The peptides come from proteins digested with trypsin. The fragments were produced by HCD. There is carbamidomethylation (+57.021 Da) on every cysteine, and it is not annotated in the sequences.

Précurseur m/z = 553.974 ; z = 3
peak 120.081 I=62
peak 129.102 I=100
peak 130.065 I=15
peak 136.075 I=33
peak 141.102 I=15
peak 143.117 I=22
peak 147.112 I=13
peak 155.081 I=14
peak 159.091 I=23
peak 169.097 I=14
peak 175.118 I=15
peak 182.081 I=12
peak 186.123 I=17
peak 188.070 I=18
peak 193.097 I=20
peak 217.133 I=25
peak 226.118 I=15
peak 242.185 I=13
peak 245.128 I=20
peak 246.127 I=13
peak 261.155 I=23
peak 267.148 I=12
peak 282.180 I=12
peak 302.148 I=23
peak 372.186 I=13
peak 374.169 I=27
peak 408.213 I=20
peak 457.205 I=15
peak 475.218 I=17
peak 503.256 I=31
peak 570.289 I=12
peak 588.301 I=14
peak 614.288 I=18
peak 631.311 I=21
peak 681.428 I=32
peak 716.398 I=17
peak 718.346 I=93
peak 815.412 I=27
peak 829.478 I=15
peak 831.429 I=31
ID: LKPFETLLSQNQGGK
P(correct): 99%
Competing matches: nothing close
Modifications: none
Chemical formula: C74H122N20O23
Calculated mass: 1658.8992 Da
Bond coverage: 8 of 14
Precursor neutral mass: 1658.900 Da
Specificity: one end was not made by the enzyme
Residues whose order the peaks leave open: L1-K2, P3-T6, N11-Q12
Ion assignments: imm F = 120.081 | y1-H2O+ = 129.102 | y1+ = 147.112 | y2-H2O+ = 186.123 | b2+ = 242.185 | y3+ = 261.155 | y4-NH3+ = 372.186 | internal PFE = 374.169 | internal PFET = 475.218 | y5+ = 503.256 | internal PFETL = 588.301 | y6-NH3+ = 614.288 | y6+ = 631.311 | b6+ = 716.398 | y7+ = 718.346 | b7+ = 829.478 | y8+ = 831.429